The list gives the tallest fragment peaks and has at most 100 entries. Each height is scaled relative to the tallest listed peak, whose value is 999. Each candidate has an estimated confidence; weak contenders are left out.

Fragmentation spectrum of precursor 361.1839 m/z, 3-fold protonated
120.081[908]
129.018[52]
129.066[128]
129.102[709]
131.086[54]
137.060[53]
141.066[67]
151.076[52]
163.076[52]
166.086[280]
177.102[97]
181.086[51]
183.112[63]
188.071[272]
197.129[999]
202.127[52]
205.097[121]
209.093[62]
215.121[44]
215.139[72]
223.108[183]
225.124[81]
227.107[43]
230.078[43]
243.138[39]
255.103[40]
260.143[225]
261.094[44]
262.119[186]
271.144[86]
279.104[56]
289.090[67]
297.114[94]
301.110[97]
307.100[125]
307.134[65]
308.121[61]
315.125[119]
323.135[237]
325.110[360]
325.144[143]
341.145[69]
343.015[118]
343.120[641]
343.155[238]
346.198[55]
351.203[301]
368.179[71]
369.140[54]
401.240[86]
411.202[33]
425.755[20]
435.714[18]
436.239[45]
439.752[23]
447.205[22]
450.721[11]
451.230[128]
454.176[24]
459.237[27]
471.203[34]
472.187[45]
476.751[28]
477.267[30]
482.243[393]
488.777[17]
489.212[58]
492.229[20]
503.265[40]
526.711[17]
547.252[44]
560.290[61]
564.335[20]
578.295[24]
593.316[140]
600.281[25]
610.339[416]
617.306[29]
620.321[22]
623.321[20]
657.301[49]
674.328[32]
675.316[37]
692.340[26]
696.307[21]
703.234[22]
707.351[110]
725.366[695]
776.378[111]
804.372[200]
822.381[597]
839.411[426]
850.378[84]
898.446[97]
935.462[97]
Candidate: ELNDKMKGF
Conf.: secure, 99%
Modifications: none
Formula: C47H76N12O15S
Theoretical neutral mass: 1080.5274 Da
Matched intensity: 40%
Bond coverage: 8 of 8
Order not fixed by the main ion series: none
Fragment assignments: imm. F (120.081), y1 (166.086), y2-H2O (205.097), a2 (215.139), y2 (223.108), b2-H2O (225.124), y3 (351.203), y7-H2O^2 (411.202), y8^2 (476.751), y4 (482.243), internal NDKM (489.212), internal DKMK (503.265), y5-NH3 (593.316), y5 (610.339), y6-H2O (707.351), y6 (725.366), y7-NH3 (822.381), y7 (839.411), b8-H2O (898.446), y8-NH3 (935.462)

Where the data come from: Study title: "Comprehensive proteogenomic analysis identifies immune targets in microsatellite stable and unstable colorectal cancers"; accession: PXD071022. Sample from Homo sapiens. Sample conditions: material: primary tumor tissue (large intestine); clinical group: colorectal adenocarcinoma; extract: HLA class I peptides (W6/32 immunoprecipitation). Keep in mind that nobody digested this sample with a protease before measuring it. Instrument: Orbitrap Ascend.